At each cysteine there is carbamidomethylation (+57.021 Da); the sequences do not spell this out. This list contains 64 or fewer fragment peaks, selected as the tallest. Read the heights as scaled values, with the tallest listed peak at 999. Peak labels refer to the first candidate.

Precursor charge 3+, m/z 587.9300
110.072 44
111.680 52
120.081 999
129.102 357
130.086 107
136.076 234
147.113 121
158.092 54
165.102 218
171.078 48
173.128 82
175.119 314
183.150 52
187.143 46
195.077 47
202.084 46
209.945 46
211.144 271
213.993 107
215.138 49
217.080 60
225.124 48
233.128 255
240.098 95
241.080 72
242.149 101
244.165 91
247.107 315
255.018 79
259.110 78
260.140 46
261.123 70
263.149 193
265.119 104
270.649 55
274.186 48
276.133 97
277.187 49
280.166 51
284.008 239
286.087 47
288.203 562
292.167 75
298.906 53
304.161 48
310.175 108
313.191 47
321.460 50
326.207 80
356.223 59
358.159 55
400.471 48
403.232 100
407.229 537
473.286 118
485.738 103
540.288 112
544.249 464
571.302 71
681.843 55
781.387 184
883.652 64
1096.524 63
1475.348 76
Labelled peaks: 120.081 [immonium F]; 129.102 [y1-H2O]; 130.086 [y1-NH3]; 136.076 [immonium Y]; 147.113 [y1]; 259.110 [b2-NH3]; 276.133 [b2]; 292.167 [y2-H2O]; 310.175 [y2]; 407.229 [y3]; 781.387 [y6]; 1096.524 [y9]
Proposed sequence: FQEEMDTVMKDPYK with an M+1 precursor (prob. 90%)
Mods: none
Molecular formula: C77H117N17O26S2
Monoisotopic mass: 1759.7797 Da
Share of listed intensity explained: 34%
Bond coverage: 6 of 13
Source protein: Nucleolar GTP-binding protein 2 (GNL2, Q13823)

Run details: The material is from Homo sapiens. Peptides were generated by digestion with trypsin. Fragmented using HCD.